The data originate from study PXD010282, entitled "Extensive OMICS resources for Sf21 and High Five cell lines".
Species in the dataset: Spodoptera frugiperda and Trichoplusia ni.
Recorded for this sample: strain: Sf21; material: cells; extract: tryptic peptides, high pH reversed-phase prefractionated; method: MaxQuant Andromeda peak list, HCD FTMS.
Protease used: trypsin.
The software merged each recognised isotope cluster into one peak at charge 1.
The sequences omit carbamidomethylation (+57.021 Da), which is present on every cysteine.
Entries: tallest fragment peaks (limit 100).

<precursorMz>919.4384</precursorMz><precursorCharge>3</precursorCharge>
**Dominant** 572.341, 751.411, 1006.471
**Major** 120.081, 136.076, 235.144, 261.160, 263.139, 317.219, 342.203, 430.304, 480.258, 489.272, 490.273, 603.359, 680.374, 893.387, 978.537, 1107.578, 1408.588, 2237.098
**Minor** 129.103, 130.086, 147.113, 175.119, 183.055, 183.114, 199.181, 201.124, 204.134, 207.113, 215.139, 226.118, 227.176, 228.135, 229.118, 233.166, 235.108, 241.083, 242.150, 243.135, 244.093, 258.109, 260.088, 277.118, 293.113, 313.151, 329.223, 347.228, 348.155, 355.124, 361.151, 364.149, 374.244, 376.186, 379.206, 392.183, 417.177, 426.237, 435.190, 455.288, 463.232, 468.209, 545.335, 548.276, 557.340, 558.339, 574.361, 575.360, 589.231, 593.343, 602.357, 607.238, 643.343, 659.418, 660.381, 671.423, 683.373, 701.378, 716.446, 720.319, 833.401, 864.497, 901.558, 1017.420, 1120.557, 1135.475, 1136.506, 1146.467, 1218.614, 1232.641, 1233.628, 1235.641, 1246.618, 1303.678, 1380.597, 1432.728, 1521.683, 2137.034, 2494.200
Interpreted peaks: 120.081 is imm(F), 136.076 is imm(Y), 175.119 is y1, 235.144 is a2, 260.088 is internal DGS, 263.139 is b2, 379.206 is y3, 392.183 is b3, 463.232 is y4-NH3, 480.258 is y4, 593.343 is y5, 680.374 is y6, 751.411 is y7, 864.497 is y8, 978.537 is y9, 1107.578 is y10, 1218.614 is y11-NH3, 1235.641 is y11, 1380.597 is a12, 1408.588 is b12, 1521.683 is b13, 2137.034 is y19
Call: VYELDERDDGSEIQENLASITGFR (0.99)
Monoisotopic mass: 2755.2937 Da
Precursor error: -0.1 ppm
Explained intensity: 36%
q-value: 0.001
From protein: Glutaredoxin-2, mitochondrial (LOC118272111, A0A2H1WWC3)
Position in protein: 60-83
Protein's organism: Spodoptera frugiperda
Order taken from the database: V1-Y2, L4-D5, E6-E12, G22-F23